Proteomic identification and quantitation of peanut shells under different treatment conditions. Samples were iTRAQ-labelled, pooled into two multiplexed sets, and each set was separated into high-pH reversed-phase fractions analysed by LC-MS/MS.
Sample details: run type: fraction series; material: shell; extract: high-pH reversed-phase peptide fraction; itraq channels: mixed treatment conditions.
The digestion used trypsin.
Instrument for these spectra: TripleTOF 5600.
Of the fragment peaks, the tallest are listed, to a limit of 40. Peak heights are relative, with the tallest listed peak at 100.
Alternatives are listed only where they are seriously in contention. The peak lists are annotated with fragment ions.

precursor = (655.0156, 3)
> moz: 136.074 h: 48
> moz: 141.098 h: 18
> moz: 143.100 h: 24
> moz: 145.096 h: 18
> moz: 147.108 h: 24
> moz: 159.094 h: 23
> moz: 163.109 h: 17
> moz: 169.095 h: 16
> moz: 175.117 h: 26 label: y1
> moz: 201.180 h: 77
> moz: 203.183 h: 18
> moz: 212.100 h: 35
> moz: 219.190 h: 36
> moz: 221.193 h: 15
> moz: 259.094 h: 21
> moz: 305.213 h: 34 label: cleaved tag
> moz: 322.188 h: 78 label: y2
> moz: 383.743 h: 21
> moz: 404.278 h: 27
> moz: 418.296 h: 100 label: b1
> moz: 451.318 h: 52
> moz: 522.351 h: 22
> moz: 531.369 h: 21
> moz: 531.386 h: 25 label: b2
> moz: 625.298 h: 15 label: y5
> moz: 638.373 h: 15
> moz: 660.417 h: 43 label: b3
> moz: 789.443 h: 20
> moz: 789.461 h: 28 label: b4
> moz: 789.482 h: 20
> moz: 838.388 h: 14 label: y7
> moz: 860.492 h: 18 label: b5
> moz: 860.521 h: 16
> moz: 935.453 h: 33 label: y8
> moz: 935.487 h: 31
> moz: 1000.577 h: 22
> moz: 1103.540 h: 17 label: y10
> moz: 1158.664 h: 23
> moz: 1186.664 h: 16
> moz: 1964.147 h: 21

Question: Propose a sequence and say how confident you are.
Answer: [iTRAQ8plex]-IIEEAPAPNVSTDFR
Conf.: very strong, 99%
Close rivals: nothing close

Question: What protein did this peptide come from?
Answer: Methylcrotonoyl-CoA carboxylase subunit alpha (Ahy_A02g008765, A0A445EFE9), residues 288 to 302.

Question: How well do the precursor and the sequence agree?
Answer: The calculated m/z equals 655.0194; accordingly, the error equals -5.9 ppm.

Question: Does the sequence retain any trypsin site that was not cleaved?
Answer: Zero missed sites.

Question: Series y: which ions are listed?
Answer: y1, y2, y5, y7, y8 and y10.